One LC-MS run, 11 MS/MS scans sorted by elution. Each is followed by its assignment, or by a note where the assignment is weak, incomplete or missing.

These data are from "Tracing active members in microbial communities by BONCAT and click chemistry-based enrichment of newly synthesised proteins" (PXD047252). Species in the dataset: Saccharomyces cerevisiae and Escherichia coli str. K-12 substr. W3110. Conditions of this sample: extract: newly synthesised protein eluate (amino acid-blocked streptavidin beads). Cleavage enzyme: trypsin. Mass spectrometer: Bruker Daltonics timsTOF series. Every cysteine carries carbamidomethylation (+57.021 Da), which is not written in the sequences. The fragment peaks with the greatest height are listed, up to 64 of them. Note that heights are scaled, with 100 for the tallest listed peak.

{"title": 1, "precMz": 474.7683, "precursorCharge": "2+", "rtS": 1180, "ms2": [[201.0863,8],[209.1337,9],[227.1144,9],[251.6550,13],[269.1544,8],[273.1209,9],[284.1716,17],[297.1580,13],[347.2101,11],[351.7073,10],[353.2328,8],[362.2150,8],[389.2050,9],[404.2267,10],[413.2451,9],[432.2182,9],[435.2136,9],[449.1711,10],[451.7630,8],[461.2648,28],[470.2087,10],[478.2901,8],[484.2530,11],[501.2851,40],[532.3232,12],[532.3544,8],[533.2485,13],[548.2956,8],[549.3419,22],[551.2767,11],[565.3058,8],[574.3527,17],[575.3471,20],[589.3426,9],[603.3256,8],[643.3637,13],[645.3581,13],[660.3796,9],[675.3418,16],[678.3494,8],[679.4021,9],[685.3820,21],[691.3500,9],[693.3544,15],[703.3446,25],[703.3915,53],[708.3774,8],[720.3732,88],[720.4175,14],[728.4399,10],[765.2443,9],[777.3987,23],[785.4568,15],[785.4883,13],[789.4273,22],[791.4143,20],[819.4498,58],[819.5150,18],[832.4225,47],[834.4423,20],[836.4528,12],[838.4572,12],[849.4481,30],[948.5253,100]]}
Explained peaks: {"347.2101": "y3", "404.2267": "y4", "501.2851": "y5", "728.4399": "y7", "785.4568": "y8", "484.2530": "y5-17", "948.5253": "precursor"}
Possible sequences:
1. YGVKPGATR (80%)

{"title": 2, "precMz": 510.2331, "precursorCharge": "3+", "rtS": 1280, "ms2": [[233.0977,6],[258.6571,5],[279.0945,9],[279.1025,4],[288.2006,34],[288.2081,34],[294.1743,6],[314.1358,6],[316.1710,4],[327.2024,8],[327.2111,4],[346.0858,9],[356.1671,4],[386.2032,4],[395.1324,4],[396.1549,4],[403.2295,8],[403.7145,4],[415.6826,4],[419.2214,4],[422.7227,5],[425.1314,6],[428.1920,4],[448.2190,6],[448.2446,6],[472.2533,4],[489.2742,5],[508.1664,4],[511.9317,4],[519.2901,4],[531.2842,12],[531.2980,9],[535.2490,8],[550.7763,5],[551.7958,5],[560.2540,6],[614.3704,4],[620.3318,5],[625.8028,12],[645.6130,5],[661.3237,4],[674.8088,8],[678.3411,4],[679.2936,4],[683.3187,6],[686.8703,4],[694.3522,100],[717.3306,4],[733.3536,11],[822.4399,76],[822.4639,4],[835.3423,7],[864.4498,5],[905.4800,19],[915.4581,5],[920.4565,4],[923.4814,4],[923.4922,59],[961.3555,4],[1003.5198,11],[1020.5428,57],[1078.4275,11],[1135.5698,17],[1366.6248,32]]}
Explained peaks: {"288.2006": "y2", "403.2295": "y3", "531.2842": "y4", "694.3522": "y5", "822.4399": "y6", "923.4922": "y7", "1020.5428": "y8", "1135.5698": "y9", "625.8028": "y10^2", "683.3187": "y11^2", "279.0945": "b2", "835.3423": "b7", "386.2032": "y3-17", "905.4800": "y7-18", "1003.5198": "y8-17", "674.8088": "y11-17^2", "314.1358": "internal DPT", "327.2024": "internal PTK", "346.0858": "internal DDD", "535.2490": "internal KYQD", "733.3536": "internal PTKYQD"}
Possible sequences:
1. YDDDPTKYQDLR (99%)
Mods: none
Elemental formula: C66H97N17O25
From protein: L-cystine-binding protein TcyJ (tcyJ, P0AEM9)
Specificity: one end was not made by the enzyme

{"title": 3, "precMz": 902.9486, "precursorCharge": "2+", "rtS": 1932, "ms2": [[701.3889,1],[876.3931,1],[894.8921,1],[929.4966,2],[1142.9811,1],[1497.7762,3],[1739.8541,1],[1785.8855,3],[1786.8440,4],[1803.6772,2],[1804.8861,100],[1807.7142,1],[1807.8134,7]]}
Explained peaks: {"701.3889": "y6", "929.4966": "y8", "1497.7762": "y13", "876.3931": "b8", "1804.8861": "precursor"}
Possible sequences:
1. GYSHGFNIVEVGEQIR (60%)

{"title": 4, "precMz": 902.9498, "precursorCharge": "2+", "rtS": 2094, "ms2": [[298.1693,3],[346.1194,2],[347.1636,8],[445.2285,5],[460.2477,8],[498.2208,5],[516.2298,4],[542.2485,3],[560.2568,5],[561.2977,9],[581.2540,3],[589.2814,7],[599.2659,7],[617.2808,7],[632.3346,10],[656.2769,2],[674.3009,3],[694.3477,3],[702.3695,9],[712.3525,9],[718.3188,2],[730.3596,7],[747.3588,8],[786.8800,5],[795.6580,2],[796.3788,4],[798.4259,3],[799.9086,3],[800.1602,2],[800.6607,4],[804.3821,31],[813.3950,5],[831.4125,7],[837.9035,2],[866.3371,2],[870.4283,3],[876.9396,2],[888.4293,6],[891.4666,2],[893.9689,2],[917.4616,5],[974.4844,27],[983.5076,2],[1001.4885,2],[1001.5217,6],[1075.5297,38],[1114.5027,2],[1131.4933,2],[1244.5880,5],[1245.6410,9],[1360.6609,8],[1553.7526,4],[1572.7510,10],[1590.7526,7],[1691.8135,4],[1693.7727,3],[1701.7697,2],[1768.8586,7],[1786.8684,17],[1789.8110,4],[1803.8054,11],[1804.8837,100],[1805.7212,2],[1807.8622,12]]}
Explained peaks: {"347.1636": "y3", "460.2477": "y4", "561.2977": "y5", "632.3346": "y6", "747.3588": "y7", "804.3821": "y8", "917.4616": "y9", "974.4844": "y10", "1075.5297": "y11", "1245.6410": "y13", "1360.6609": "y14", "1590.7526": "y16", "1691.8135": "y17", "445.2285": "b4", "560.2568": "b5", "617.2808": "b6", "730.3596": "b7", "831.4125": "b8", "888.4293": "b9", "1001.5217": "b10", "1244.5880": "b13", "1572.7510": "y16-18", "786.8800": "y16-18^2", "837.9035": "y17-17^2", "542.2485": "b5-18", "599.2659": "b6-18", "712.3525": "b7-18", "813.3950": "b8-18", "870.4283": "b9-18", "983.5076": "b10-18", "589.2814": "a6", "702.3695": "a7", "1804.8837": "precursor"}
Possible sequences:
1. ITTEDGITGLGDATLN(+0.98)GR (90%)
Mods: deamidation on N16
Elemental formula: C74H125N21O31
From protein: Starvation-sensing protein RspA (rspA, P38104)

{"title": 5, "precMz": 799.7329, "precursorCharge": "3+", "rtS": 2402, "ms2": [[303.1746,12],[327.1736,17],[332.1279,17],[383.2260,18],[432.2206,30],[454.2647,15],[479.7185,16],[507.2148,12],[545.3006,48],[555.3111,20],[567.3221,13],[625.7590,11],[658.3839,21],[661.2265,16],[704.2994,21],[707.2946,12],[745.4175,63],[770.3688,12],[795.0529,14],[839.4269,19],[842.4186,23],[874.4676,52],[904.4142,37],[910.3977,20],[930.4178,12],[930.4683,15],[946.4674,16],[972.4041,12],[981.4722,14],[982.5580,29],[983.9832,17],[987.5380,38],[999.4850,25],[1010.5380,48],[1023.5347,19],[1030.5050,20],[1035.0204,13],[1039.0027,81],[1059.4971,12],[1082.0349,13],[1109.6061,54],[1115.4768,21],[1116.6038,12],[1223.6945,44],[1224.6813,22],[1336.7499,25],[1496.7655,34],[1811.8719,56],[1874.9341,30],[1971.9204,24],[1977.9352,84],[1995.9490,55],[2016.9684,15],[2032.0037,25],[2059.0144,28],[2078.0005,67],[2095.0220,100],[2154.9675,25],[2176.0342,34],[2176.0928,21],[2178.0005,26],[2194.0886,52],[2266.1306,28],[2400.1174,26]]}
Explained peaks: {"332.1279": "b3", "1010.5380": "b9", "1109.6061": "b10", "555.3111": "b10^2", "1336.7499": "b12", "1496.7655": "b13", "1811.8719": "b16", "1995.9490": "b18", "2095.0220": "b19", "2194.0886": "b20", "946.4674": "b17-17^2", "1977.9352": "b18-18", "2078.0005": "b19-17", "1039.0027": "b19-18^2", "2176.0928": "b20-18", "383.2260": "internal PSVV", "454.2647": "internal PSVVA"}
Possible sequences:
1. AMEAPLRQIVLNCGEEPSVVAN (85%)
Mods: only the fixed ones
Elemental formula: C101H169N29O34S2
From protein: Chaperonin GroEL (groEL, P0A6F7)
Specificity: one end was not made by the enzyme

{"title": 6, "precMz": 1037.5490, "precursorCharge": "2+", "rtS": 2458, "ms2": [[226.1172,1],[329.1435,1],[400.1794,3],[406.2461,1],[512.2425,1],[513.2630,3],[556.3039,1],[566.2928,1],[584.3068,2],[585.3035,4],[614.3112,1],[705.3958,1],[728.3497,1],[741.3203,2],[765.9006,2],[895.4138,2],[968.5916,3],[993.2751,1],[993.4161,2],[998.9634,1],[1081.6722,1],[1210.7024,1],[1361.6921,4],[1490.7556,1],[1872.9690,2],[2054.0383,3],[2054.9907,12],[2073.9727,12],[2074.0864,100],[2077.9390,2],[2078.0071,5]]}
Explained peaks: {"968.5916": "y9", "1081.6722": "y10", "1210.7024": "y11", "993.4161": "b8", "2074.0864": "precursor"}
Possible sequences:
1. AYYESLHELPLIANTIAR (60%)

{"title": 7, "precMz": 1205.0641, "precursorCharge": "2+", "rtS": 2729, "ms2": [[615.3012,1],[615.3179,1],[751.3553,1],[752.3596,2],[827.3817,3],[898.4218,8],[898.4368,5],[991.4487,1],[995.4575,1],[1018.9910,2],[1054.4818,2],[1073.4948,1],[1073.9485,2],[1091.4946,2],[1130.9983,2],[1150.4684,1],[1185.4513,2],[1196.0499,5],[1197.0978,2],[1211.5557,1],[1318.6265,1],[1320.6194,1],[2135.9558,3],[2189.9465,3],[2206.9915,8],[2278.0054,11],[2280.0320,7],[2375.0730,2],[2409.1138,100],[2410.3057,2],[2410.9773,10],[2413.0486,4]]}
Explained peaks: {"751.3553": "y7", "898.4368": "y8", "1318.6265": "y12", "1018.9910": "y18^2", "615.3179": "b6", "827.3817": "b8", "1091.4946": "b10", "2135.9558": "b19", "2206.9915": "b20", "2278.0054": "b21", "1073.4948": "b10-18", "2189.9465": "b20-17", "1130.9983": "b21-17^2", "1196.0499": "precursor-18^2", "2409.1138": "precursor"}
Possible sequences:
1. VTGDKNPDYTGTYVFTNDFAAL (90%)
Mods: none
Elemental formula: C109H157N25O37
From protein: Galactose-1-phosphate uridylyltransferase (galT, P09148)
Specificity: one end was not made by the enzyme

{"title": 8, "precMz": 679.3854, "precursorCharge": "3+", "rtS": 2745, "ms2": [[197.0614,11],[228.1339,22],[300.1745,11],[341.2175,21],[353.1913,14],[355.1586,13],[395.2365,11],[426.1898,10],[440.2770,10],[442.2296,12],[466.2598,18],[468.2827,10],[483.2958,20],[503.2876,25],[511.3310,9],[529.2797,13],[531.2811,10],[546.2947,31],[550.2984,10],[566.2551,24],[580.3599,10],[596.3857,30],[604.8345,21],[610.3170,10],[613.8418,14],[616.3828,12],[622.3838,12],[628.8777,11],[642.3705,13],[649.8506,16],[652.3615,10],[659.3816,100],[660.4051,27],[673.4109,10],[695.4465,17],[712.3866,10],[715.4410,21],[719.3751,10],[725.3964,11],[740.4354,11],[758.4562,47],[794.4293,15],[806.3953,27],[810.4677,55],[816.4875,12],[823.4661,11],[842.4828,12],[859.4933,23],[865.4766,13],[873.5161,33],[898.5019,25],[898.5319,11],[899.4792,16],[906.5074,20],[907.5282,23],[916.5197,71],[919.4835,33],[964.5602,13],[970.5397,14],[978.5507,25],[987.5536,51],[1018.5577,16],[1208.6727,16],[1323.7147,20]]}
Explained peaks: {"546.2947": "y4", "659.3816": "y5", "758.4562": "y6", "859.4933": "y7", "916.5197": "y8", "987.5536": "y9", "613.8418": "y12^2", "483.2958": "b5", "596.3857": "b6", "695.4465": "b7", "810.4677": "b8", "907.5282": "b9", "978.5507": "b10", "529.2797": "y4-17", "740.4354": "y6-18", "842.4828": "y7-17", "898.5019": "y8-18", "899.4792": "y8-17", "970.5397": "y9-17", "1208.6727": "y12-18", "604.8345": "y12-18^2", "1323.7147": "y13-18", "712.3866": "y14-17^2", "466.2598": "b5-17", "228.1339": "internal IN", "341.2175": "internal INL", "355.1586": "internal DPAA", "442.2296": "internal NLVD"}
Possible sequences:
1. ALAINLVDPAAAGTVIEK(+43.01)AR (90%)
Mods: carbamylation on K18
Elemental formula: C89H154N26O28
From protein: D-galactose/methyl-galactoside binding periplasmic protein MglB (mglB, P0AEE5)

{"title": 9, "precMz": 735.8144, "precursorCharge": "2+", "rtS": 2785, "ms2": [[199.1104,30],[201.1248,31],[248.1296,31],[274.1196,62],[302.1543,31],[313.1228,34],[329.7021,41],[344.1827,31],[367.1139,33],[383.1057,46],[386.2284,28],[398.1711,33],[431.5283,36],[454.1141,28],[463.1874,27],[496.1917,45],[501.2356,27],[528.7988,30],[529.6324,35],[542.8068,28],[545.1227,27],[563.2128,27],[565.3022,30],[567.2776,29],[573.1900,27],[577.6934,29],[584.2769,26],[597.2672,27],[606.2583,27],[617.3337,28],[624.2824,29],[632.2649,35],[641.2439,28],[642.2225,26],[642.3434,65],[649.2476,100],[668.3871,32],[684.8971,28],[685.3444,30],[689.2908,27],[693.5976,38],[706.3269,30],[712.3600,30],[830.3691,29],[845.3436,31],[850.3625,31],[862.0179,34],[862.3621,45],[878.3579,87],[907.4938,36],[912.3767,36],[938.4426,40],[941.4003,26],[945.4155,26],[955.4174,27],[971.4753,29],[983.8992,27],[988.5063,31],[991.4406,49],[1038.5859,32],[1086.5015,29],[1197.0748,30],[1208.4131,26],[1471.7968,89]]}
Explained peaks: {"367.1139": "y3", "463.1874": "b4", "649.2476": "b6", "878.3579": "b8", "991.4406": "b9", "850.3625": "a8"}
Possible sequences:
1. SDLM(+15.99)GEQTILCGM (75%)

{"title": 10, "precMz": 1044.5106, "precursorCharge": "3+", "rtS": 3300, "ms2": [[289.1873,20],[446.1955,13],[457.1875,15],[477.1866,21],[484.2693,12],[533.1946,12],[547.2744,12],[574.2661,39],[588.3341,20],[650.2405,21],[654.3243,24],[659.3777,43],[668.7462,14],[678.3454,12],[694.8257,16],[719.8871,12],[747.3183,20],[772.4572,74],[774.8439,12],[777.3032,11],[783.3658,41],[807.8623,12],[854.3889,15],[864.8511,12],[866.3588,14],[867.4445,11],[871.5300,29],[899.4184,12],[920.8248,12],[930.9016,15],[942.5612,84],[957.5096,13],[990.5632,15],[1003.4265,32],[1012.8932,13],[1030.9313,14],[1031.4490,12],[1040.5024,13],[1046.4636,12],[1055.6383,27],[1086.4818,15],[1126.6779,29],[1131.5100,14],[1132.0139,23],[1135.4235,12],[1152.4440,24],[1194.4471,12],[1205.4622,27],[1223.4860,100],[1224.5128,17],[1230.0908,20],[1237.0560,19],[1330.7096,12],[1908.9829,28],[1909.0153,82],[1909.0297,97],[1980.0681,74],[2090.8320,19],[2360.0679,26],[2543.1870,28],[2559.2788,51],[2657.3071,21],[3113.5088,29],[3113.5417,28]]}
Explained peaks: {"289.1873": "y3", "588.3341": "y6", "659.3777": "y7", "772.4572": "y8", "871.5300": "y9", "942.5612": "y10", "1055.6383": "y11", "1126.6779": "y12", "1909.0297": "y20", "1980.0681": "y21", "2657.3071": "y28", "574.2661": "b6", "1152.4440": "b12", "1223.4860": "b13", "2360.0679": "b25", "457.1875": "b5-18", "1135.4235": "b12-17"}
Possible sequences:
1. GMNTAVGDEGGYAPNLGSNAEALAVIAEAVKAA (90%)
Mods: none
Elemental formula: C133H215N37O48S
From protein: Enolase (eno, P0A6Q1)
Specificity: one end was not made by the enzyme

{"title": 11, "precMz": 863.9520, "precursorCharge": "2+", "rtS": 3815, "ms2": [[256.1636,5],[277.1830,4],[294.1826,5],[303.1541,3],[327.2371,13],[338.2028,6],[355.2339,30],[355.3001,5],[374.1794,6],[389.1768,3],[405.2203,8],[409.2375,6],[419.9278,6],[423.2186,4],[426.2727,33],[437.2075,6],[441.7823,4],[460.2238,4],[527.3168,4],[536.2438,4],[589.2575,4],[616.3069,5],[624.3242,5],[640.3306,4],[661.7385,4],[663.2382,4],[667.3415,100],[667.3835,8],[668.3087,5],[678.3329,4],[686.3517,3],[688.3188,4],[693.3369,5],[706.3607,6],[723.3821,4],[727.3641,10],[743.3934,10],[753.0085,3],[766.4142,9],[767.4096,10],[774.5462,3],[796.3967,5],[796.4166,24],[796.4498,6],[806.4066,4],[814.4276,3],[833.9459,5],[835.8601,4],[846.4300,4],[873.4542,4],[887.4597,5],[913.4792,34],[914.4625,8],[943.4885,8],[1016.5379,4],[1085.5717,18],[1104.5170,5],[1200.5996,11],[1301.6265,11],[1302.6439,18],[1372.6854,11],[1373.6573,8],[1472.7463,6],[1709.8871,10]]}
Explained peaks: {"294.1826": "y2", "423.2186": "y3", "667.3415": "y5", "766.4142": "y6", "913.4792": "y7", "1085.5717": "y9", "1200.5996": "y10", "1301.6265": "y11", "1372.6854": "y12", "256.1636": "b2", "355.2339": "b3", "426.2727": "b4", "527.3168": "b5", "743.3934": "b7", "814.4276": "b8", "405.2203": "y3-18", "678.3329": "y12-17^2", "727.3641": "y13-18^2", "624.3242": "b6-18", "796.4166": "b8-18", "943.4885": "b9-18", "327.2371": "a3"}
Possible sequences:
1. (+43.01)-LVVATDTAFVPFEFK (85%)
Mods: carbamylation on the N-terminus
Elemental formula: C83H123N17O23
From protein: Glutamine-binding periplasmic protein (glnH, P0AEQ5)